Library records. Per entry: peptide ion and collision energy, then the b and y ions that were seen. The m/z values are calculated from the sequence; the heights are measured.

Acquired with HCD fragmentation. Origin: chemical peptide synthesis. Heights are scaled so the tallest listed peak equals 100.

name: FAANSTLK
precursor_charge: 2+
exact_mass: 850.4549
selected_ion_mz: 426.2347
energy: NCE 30
mass_to_charge: [147.113,219.113,260.197,290.150,361.245,404.193,448.277,562.320,633.357,704.394]
rel_int: [26,49,24,3,12,1,17,22,100,62]
annotation: ["y1","b2","y2","b3","y3","b4","y4","y5","y6","y7"]

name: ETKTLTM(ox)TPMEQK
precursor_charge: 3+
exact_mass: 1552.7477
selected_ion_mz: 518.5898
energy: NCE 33
mass_to_charge: [147.113,275.171,316.657,404.214,510.258,535.254,632.307,662.336,674.372,733.355,880.390]
rel_int: [30,24,37,12,9,21,100,3,4,26,8]
annotation: ["y1","y2","y5(2+)","y3","b9(2+)","y4","y5","y11(2+)","b6","y6","y7"]

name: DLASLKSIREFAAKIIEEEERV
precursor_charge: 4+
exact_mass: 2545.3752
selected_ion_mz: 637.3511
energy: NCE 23
mass_to_charge: [118.086,229.118,300.155,452.225,532.273,548.654,586.349,629.363,683.044,715.391,715.398,720.739,749.750,765.936,773.429,790.358,822.478]
rel_int: [16,33,16,9,18,13,31,15,16,15,15,18,62,22,100,22,15]
annotation: ["y1","b2","b3","y7(2+)","y4","b15(3+)","b16(3+)","b17(3+)","y17(3+)","b19(3+)","b7","y18(3+)","y19(3+)","b14(2+)","y20(3+)","y6","b15(2+)"]

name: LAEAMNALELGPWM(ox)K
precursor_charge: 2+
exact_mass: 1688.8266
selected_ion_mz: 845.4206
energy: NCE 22
mass_to_charge: [147.113,185.128,294.148,314.171,385.208,516.249,577.280,630.292,634.302,653.320,688.839,701.329,747.386,753.360,788.879,814.413,876.428,943.455,989.512,1056.539,1060.550,1113.561,1174.593,1305.633,1376.670,1396.693,1505.713,1543.728]
rel_int: [11,20,12,19,27,17,69,13,100,2,3,20,45,17,6,17,52,23,50,31,30,27,53,26,18,6,6,6]
annotation: ["y1","b2","y2","b3","b4","b5","y4","b6","y5","y11(2+)","y12(2+)","b7","y6","y13(2+)","y14(2+)","b8","y7","b9","y8","b10","y9","b11","y10","y11","y12","b13","y13","b14"]

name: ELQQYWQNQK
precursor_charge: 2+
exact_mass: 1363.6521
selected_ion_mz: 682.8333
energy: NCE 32
mass_to_charge: [147.113,243.134,275.171,352.180,371.193,389.214,433.711,499.251,517.273,561.770,662.314,703.352,848.394,866.416,976.452,994.474,1122.533]
rel_int: [17,13,11,3,14,68,4,23,47,1,6,100,5,76,9,38,13]
annotation: ["y1","b2","y2","y5(2+)","b3","y3","y6(2+)","b4","y4","y8(2+)","b5","y5","b6","y6","b7","y7","y8"]

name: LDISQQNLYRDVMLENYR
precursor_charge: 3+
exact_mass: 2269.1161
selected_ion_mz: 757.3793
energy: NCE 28
mass_to_charge: [175.119,229.118,342.202,429.234,452.225,557.293,581.268,598.298,673.839,679.830,685.352,694.352,736.372,793.393,825.392,845.435,857.422,912.479,921.452,924.461,964.968,966.978,1021.510,1039.488,1079.023]
rel_int: [5,33,7,5,5,4,10,8,11,10,5,18,12,24,24,3,37,5,33,4,100,3,40,4,27]
annotation: ["y1","b2","b3","b4","y3","b5","y4","y9(2+)","b11(2+)","y10(2+)","b6","y5","y11(2+)","y12(2+)","y6","b14(2+)","y13(2+)","b8","y14(2+)","y7","y15(2+)","b16(2+)","y16(2+)","y8","y17(2+)"]

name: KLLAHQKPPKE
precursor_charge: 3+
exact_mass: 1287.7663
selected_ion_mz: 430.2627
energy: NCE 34
mass_to_charge: [148.060,235.634,242.186,276.155,282.187,346.216,373.208,426.307,432.240,467.759,470.261,507.316,524.301,580.843,598.356,691.425,726.414]
rel_int: [70,7,5,12,14,8,26,11,47,33,100,27,57,70,26,9,16]
annotation: ["y1","y4(2+)","b2","y2","b5(2+)","b6(2+)","y3","b4","y7(2+)","y8(2+)","y4","b9(2+)","y9(2+)","y10(2+)","y5","b6","y6"]

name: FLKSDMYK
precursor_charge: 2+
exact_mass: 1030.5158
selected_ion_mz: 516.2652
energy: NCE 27
mass_to_charge: [147.113,261.160,310.176,361.681,386.189,389.255,441.217,442.731,476.287,556.244,591.314,643.276,722.354,771.371,884.455,885.417]
rel_int: [19,23,8,1,34,2,16,26,1,5,12,45,8,100,15,13]
annotation: ["y1","b2","y2","b6(2+)","y6(2+)","b3","y3","y7(2+)","b4","y4","b5","y5","b6","y6","y7","b7"]

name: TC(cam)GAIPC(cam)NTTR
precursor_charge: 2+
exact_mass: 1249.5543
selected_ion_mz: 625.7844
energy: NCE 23
mass_to_charge: [175.119,262.086,319.107,390.144,503.228,575.261,748.341,861.425,932.462,989.483]
rel_int: [1,17,6,27,34,5,100,13,2,29]
annotation: ["y1","b2","b3","b4","b5","y10(2+)","y6","y7","y8","y9"]